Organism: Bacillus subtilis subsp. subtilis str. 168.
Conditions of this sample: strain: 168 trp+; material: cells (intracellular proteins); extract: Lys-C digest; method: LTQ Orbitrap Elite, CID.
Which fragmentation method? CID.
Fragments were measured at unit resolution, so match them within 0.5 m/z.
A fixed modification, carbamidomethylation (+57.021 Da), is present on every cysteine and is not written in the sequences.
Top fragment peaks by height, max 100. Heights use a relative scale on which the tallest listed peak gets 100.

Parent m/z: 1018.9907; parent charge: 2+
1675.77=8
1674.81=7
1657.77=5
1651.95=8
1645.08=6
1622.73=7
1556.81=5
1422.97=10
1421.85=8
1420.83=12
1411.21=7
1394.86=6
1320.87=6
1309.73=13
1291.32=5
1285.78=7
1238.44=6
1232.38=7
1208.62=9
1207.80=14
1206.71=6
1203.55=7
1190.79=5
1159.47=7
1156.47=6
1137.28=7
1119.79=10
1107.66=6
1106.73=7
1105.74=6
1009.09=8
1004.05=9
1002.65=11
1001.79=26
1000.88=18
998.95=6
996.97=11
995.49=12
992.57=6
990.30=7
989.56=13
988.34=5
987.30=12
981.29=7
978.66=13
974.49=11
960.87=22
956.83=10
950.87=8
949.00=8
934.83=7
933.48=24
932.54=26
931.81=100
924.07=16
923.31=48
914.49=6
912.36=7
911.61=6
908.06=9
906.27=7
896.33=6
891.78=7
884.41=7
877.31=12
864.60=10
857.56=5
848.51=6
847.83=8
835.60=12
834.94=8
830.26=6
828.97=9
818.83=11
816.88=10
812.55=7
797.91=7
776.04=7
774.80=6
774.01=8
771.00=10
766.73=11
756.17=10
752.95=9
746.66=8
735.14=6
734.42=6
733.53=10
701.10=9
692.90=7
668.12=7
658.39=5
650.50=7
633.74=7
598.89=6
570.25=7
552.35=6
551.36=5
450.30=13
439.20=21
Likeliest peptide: SSPNTETLTQMIEEISQ[Deamidated]K (prob. 0.85)
Explained intensity: 25%; Cleavages seen: 7 of 17; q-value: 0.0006; Measured neutral mass: 2035.967 Da
Interpreted peaks:
812.55,b8-H2O
847.83,y7
914.49,b9-NH3
923.31,y16-H2O^2
931.81,b9
978.66,y8
1106.73,y9
1107.66,y9 iso1
1207.80,y10
1208.62,y10 iso1
1285.78,b12-H2O
1320.87,y11
1651.95,y14
1674.81,b15
1675.77,b15 iso1